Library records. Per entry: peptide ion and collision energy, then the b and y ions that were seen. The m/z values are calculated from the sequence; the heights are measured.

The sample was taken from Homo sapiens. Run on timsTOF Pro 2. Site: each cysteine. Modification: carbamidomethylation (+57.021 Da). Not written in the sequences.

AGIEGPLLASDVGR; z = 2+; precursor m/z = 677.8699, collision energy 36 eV
    (1113.590,1952) "y11"
    (1024.531,933) "b11"
    (984.547,7788) "y10"
    (927.526,5527) "y9"
    (830.473,3386) "y8"
    (822.472,2020) "b9"
    (751.435,2695) "b8"
    (717.389,3611) "y7"
    (638.351,4836) "b7"
    (604.305,10000) "y6"
    (533.268,8774) "y5"
    (525.267,1486) "b6"
    (446.236,2228) "y4"
    (428.214,2124) "b5"
    (371.193,2798) "b4"
    (331.209,4714) "y3"
    (242.150,2954) "b3"
    (232.140,518) "y2"

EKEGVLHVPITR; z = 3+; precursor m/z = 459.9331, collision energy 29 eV
    (934.583,812) "y8"
    (835.515,3604) "y7"
    (793.420,1586) "b7"
    (722.431,1776) "y6"
    (656.361,1980) "b6"
    (624.875,2258) "y11++"
    (585.372,3350) "y5"
    (560.827,2322) "y10++"
    (551.816,1827) "b10++"
    (543.277,1383) "b5"
    (496.306,5063) "y9++"
    (486.303,10000) "y4"
    (418.261,2666) "y7++"
    (397.214,2411) "b7++"
    (389.251,1472) "y3"
    (276.167,1409) "y2"
    (258.145,2133) "b2"

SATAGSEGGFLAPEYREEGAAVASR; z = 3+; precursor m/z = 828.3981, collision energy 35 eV
    (1112.535,5181) "y22++"
    (1077.016,10000) "y21++"
    (1049.490,5342) "b12"
    (1048.506,3093) "y20++"
    (1004.990,3977) "y19++"
    (978.453,4700) "b11"
    (940.469,5259) "y18++"
    (911.958,5303) "y17++"
    (883.447,5703) "y16++"
    (809.913,4136) "y15++"
    (753.371,4780) "y14++"
    (718.300,4338) "b9"
    (717.852,4819) "y13++"
    (661.279,5942) "b8"
    (631.352,3252) "y7"
    (604.257,5742) "b7"
    (432.257,4900) "y4"
    (331.161,6187) "b4"